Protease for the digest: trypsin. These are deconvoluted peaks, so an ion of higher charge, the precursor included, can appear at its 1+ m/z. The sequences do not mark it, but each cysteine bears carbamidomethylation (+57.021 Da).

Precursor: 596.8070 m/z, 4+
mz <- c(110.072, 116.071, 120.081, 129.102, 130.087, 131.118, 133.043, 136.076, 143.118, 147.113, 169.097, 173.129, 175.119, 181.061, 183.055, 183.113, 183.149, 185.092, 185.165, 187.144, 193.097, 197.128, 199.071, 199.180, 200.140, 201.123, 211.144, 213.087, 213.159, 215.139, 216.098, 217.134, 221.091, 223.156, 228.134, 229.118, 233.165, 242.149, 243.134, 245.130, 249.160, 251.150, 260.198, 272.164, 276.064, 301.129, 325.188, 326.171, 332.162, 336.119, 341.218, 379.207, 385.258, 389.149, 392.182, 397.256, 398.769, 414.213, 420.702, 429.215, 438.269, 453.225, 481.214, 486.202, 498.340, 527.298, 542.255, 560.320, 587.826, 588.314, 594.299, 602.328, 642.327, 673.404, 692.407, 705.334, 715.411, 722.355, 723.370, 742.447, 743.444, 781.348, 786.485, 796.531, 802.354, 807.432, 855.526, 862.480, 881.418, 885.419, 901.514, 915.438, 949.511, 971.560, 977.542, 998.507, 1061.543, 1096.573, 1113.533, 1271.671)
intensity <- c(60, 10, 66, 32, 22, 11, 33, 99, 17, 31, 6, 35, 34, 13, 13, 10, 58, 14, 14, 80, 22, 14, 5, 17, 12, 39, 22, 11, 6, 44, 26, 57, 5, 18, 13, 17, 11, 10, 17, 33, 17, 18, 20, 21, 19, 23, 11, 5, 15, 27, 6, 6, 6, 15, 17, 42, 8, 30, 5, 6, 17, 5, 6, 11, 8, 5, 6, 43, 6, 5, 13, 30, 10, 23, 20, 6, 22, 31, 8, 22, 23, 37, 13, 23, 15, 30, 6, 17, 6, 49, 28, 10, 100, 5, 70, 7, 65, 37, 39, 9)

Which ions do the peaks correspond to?
immonium Y 136.076, y8 1061.543, immonium H 110.072, b7 885.419, y4 560.320, y3 397.256, b9 1113.533, immonium C(cam) 133.043, y1-H2O 129.102, b6 722.355, y1 147.113, int(LYH) 414.213, y7 901.514, b2 216.098, y5 673.404, y1-NH3 130.087, y2 260.198, int(YID) 392.182, int(ICD) 389.149, y6 786.485, b5 594.299, int(DPIC) 486.202, y10 1271.671, b8 998.507, b4 481.214, int(QHL) 379.207, b6-NH3 705.334, int(IDP) 326.171, b2-NH3 199.071, int(LLYH) 527.298

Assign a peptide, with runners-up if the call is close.
SQQHLQYIDPICDLLYHIK
Probability: 99%